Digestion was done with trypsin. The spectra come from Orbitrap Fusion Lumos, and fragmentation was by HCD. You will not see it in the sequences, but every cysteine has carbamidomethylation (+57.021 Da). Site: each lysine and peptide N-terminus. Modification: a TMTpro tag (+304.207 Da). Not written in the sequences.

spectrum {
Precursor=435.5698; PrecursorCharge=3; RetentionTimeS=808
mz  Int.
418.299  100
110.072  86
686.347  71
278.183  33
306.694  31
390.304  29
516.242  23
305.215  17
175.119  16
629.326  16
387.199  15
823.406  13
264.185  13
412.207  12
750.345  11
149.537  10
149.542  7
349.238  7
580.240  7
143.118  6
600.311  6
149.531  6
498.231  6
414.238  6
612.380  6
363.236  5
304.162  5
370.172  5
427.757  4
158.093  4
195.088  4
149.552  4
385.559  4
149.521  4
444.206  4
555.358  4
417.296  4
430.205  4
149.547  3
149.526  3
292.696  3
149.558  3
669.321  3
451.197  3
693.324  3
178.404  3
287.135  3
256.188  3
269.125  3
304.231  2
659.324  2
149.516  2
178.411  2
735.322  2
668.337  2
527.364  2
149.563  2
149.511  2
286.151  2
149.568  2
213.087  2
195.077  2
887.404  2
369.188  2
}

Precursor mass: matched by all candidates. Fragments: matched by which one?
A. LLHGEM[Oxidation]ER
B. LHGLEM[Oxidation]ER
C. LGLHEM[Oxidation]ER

LHGLEM[Oxidation]ER, option B.

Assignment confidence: high
Identified fragments: {"110.072": "imm H", "158.093": "y(1)-NH3", "175.119": "y(1)", "195.088": "internal-HG", "278.183": "b(2)²⁺", "286.151": "y(2)-H2O", "287.135": "y(2)-NH3", "304.162": "y(2)", "305.215": "cleaved tag", "306.694": "b(3)²⁺", "363.236": "b(4)²⁺", "387.199": "y(3)-CH4SO", "390.304": "a(1)", "412.207": "y(7)-CH4SO²⁺", "414.238": "precursor-CH4SO³⁺", "418.299": "b(1)", "427.757": "b(5)²⁺", "444.206": "y(7)²⁺", "451.197": "y(3)", "516.242": "y(4)-CH4SO", "527.364": "a(2)", "555.358": "b(2)", "580.240": "y(4)", "612.380": "b(3)", "629.326": "y(5)-CH4SO", "686.347": "y(6)-CH4SO", "693.324": "y(5)", "750.345": "y(6)", "823.406": "y(7)-CH4SO", "887.404": "y(7)"}